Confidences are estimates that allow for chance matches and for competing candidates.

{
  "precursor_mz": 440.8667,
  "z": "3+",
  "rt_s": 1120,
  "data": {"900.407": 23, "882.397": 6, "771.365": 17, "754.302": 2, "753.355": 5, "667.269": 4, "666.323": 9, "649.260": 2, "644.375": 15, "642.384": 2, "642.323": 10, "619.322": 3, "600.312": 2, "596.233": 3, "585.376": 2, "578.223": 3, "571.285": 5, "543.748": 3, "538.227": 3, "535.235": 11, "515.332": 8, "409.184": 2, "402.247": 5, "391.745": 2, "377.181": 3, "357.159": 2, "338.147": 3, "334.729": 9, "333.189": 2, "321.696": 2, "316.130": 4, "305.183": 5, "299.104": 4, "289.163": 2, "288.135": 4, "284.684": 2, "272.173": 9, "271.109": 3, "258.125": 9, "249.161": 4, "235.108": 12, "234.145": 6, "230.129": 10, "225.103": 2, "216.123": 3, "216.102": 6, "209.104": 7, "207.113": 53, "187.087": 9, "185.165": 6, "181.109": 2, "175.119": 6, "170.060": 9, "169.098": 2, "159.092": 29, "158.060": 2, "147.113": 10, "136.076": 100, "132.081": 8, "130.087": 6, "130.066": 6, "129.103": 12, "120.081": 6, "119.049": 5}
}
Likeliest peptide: YAWEEAEHASK, 0.99
Calculated mass: 1319.5782 Da; Error: +0.0 ppm; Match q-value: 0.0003; Measured neutral mass: 1319.578 Da
Peak annotations: 147.113 = y1, 234.145 = y2, 305.183 = y3, 571.285 = y5, 642.323 = y6, 771.365 = y7, 900.407 = y8, 543.748 = y9(2+), 235.108 = b2, 129.103 = y1-18, 130.087 = y1-17, 753.355 = y7-18, 377.181 = y7-18(2+), 882.397 = y8-18, 535.235 = y9-17(2+), 207.113 = a2, 181.109 = internal HA-28, 209.104 = internal HA, 230.129 = internal AW-28, 258.125 = internal AW, 288.135 = internal WE-28, 316.130 = internal WE, 338.147 = internal AEH, 409.184 = internal AEHA, 136.076 = immonium Y, 159.092 = immonium W

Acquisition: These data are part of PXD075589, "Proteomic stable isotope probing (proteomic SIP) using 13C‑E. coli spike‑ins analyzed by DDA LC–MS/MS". Conditions of this sample: organism: mouse gut microbiome with Escherichia coli spike-in; material: feces peptides spiked with E. coli peptides; treatment: 13C-labeled E. coli peptide spike-in; dose: 2 atom% 13C. Digest: trypsin. The spectra come from Orbitrap Fusion, and fragmentation was by HCD.